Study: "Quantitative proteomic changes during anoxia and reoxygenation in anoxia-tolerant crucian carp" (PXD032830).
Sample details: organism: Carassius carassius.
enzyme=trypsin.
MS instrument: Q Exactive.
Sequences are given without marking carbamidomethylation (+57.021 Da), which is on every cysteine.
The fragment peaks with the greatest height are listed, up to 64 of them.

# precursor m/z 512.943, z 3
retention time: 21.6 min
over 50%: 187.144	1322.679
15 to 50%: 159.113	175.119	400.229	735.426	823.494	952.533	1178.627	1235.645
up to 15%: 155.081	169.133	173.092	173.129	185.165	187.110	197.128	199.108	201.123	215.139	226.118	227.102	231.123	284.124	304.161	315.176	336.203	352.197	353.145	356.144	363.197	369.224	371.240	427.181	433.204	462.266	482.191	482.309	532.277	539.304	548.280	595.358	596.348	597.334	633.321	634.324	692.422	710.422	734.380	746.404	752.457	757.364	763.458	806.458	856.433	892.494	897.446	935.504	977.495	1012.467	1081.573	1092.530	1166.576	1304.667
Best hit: TLSGPEEAPVRPAGR
Chance of being right: 99%
Share of listed intensity explained: 69% | Measured neutral mass: 1535.807 Da | Peptide ends: one end was not made by the enzyme | Residues the ladder does not order: T1-L2, P9-R11, P12-G14
Peak annotations:
155.08	internal GP
173.13	internal LS-CO
175.12	y1+
187.14	a2+
197.13	b2-H2O+
199.11	internal PE-CO
201.12	internal LS
215.14	b2+
226.12	internal PAG
227.10	internal PE
284.12	internal GPE
356.14	internal PEE
400.23	y4+
427.18	internal PEEA
539.30	y5-NH3+
735.43	y7-NH3+
752.46	y7+
806.46	y8-NH3+
823.49	y8+
935.50	y9-NH3+
952.53	y9+
1081.57	y10+
1178.63	y11+
1235.65	y12+
1304.67	y13-H2O+
1322.68	y13+